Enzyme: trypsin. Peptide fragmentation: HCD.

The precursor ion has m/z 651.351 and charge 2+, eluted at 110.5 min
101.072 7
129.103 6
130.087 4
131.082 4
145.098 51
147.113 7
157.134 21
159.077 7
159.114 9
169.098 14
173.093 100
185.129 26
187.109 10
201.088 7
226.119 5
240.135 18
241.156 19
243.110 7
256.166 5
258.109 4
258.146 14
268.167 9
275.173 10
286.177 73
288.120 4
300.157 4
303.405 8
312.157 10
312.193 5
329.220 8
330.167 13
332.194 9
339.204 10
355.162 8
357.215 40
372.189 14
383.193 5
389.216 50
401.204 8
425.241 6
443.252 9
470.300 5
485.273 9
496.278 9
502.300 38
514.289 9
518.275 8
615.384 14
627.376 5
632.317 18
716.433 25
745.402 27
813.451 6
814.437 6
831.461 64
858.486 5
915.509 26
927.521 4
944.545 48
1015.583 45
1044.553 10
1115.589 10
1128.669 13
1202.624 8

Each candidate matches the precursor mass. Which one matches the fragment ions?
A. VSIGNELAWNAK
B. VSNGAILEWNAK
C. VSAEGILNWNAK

(C)
b and y ions matched in the spectrum: 7 for A, 6 for B and 12 for C.

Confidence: 0.99
Interpreted peaks: {"y_1-H2O": 129.103, "y_1-NH3": 130.087, "y_1": 147.113, "a_2": 159.114, "b_2-H2O": 169.098, "b_2": 187.109, "b_3-H2O": 240.135, "b_3": 258.146, "y_3": 332.194, "y_4": 518.275, "y_5": 632.317, "y_6": 745.402, "y_7": 858.486, "y_8": 915.509, "y_9": 1044.553, "y_10": 1115.589, "y_11": 1202.624}
Likely interfering peptide: TALAIDTIINQK (2+, m/z 650.88): b_2 173.093, y_2 275.173, b_3 286.177, b_4 357.215, y_3 389.216, b_5 470.300, y_4 502.300, y_5 615.384, y_6 716.433, y_7 831.461, y_8 944.545, y_9 1015.583, y_10 1128.669